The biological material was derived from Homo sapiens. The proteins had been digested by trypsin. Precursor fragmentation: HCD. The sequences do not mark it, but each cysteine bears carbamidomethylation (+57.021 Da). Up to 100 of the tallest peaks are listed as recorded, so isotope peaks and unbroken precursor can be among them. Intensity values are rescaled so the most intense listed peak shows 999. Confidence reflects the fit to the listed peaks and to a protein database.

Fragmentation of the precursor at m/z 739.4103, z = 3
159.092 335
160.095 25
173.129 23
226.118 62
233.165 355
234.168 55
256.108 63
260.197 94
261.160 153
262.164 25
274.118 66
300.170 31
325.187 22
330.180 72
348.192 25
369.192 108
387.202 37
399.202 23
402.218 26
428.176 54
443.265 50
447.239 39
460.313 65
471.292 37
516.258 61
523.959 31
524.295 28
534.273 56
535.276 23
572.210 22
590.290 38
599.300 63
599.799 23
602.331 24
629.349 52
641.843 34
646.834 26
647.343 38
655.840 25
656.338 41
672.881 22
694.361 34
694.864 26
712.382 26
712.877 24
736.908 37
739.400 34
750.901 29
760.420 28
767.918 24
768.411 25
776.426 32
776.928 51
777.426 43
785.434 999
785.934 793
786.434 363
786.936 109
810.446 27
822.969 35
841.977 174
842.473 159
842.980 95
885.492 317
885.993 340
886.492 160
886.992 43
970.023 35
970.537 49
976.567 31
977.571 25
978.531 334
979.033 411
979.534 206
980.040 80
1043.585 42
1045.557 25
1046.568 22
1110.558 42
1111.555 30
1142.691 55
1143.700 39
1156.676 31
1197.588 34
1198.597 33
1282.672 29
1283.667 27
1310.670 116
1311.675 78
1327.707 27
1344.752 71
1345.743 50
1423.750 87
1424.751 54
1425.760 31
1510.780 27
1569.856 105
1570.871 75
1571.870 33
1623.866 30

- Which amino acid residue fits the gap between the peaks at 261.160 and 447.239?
  The gap equals 186.079 and corresponds to tryptophan (W), which has a residue mass of 186.079.

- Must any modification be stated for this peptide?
  None to report.

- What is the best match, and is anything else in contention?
  #1 FLWSLPQSDLLRGNESLLK (confidence 99%)

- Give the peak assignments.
  W immonium (159.092) | W immonium 13C (160.095) | PQ internal (226.118) | a2 (233.165) | a2 13C (234.168) | WS-H2O internal (256.108) | y2 (260.197) | b2 (261.160) | b2 13C (262.164) | WS internal (274.118) | LW internal (300.170) | LWS-H2O internal (369.192) | LWS internal (387.202) | PQSD internal (428.176) | b3 (447.239) | y4 (460.313) | b4-H2O (516.258) | b4 (534.273) | b4 13C (535.276) | b5-H2O (629.349) | y12^2 (672.881) | y13^2 (736.908) | y7 (760.420) | y14-H2O^2 (776.426) | y14-NH3^2 (776.928) | y14-NH3^2 13C (777.426) | y14^2 (785.434) | y14^2 13C (785.934) | y14^2 13C2 (786.434) | y14^2 13C3 (786.936) | y15^2 (841.977) | y15^2 13C (842.473) | y15^2 13C2 (842.980) | y16^2 (885.492) | y16^2 13C (885.993) | y16^2 13C2 (886.492) | y16^2 13C3 (886.992) | y17^2 (978.531) | y17^2 13C (979.033) | y17^2 13C2 (979.534) | y17^2 13C3 (980.040) | y10 (1142.691) | y10 13C (1143.700) | y12 (1344.752) | y14 (1569.856) | y14 13C (1570.871) | y14 13C2 (1571.870)